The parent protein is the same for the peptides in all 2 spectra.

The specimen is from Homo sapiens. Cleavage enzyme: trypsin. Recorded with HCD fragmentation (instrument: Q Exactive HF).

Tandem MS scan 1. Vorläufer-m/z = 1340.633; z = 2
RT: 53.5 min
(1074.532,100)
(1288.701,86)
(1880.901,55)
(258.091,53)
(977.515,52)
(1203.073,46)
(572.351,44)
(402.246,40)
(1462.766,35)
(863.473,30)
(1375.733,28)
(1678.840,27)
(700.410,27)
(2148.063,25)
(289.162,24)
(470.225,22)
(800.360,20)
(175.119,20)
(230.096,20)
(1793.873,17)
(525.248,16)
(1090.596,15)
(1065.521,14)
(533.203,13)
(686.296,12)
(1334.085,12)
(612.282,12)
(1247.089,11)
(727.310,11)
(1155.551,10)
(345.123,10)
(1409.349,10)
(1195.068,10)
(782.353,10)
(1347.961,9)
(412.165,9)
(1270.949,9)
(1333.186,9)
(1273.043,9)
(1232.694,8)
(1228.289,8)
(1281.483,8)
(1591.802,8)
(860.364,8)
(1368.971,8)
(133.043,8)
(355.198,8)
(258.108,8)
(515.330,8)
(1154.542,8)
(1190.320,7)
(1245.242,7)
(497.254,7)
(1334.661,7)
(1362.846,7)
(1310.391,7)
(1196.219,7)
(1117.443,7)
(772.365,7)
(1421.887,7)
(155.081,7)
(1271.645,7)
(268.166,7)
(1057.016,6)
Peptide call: STSPC[Carbamidomethyl]PGISN[Deamidated]SESSPTLNYQGILNR (99%)
Peak labels: 133.043 C(cam) immonium | 155.081 int. PG | 175.119 y1 | 230.096 int. PC[Carbamidomethyl]-CO | 258.091 int. PC[Carbamidomethyl] | 258.108 b3-H2O | 268.166 int. PGI | 289.162 y2 | 345.123 int. SPC[Carbamidomethyl] | 355.198 int. PGIS | 402.246 y3 | 412.165 int. PC[Carbamidomethyl]PG | 470.225 int. PGISN[Deamidated] | 515.330 y4 | 525.248 int. PC[Carbamidomethyl]PGI | 533.203 b5 | 572.351 y5 | 612.282 int. PC[Carbamidomethyl]PGIS | 700.410 y6 | 772.365 a8 | 782.353 b8-H2O | 800.360 b8 | 863.473 y7 | 977.515 y8 | 1065.521 y20-H2O++ | 1074.532 y20++ | 1090.596 y9 | 1154.542 y21++ | 1203.073 y22++ | 1288.701 y11 | 1375.733 y12 | 1462.766 y13 | 1591.802 y14 | 1678.840 y15 | 1793.873 y16 | 1880.901 y17 | 2148.063 y20

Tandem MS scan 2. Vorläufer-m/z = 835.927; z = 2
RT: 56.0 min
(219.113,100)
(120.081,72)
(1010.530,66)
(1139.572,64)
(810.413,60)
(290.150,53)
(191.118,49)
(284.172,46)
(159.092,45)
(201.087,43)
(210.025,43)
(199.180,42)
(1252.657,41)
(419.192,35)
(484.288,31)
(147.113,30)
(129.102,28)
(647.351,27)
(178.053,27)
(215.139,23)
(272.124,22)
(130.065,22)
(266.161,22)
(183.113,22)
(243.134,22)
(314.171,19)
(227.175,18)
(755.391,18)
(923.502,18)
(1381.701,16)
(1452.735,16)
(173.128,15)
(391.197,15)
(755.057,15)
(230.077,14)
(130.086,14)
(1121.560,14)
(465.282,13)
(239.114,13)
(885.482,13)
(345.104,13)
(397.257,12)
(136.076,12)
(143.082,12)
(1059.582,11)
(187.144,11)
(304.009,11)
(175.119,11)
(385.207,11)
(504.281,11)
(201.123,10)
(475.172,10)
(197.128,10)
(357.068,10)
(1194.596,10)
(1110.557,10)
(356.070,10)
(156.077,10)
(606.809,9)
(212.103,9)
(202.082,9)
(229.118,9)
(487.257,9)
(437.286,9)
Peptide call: FAAELESIYYSLHK (99%)
Peak labels: 120.081 F immonium | 129.102 y1-H2O | 130.086 y1-NH3 | 136.076 Y immonium | 143.082 int. AA | 147.113 y1 | 173.128 int. SI-CO | 183.113 int. SI-H2O | 191.118 a2 | 201.087 int. AE | 201.123 int. SI | 215.139 int. EL-CO | 219.113 b2 | 243.134 int. EL | 266.161 y2-H2O | 272.124 int. AAE | 284.172 y2 | 290.150 b3 | 314.171 int. AEL | 385.207 int. AAEL | 391.197 a4 | 397.257 y3 | 419.192 b4 | 484.288 y4 | 647.351 y5 | 810.413 y6 | 923.502 y7 | 1010.530 y8 | 1121.560 y9-H2O | 1139.572 y9 | 1252.657 y10 | 1381.701 y11 | 1452.735 y12

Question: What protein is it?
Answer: Transducin-like enhancer protein 6 (TLE6, Q9H808).

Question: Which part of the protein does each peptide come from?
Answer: STSPCPGISNSESSPTLNYQGILNR (15-39), FAAELESIYYSLHK (50-63).

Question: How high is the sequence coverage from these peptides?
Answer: 7% of the sequence (39 out of 572 residues).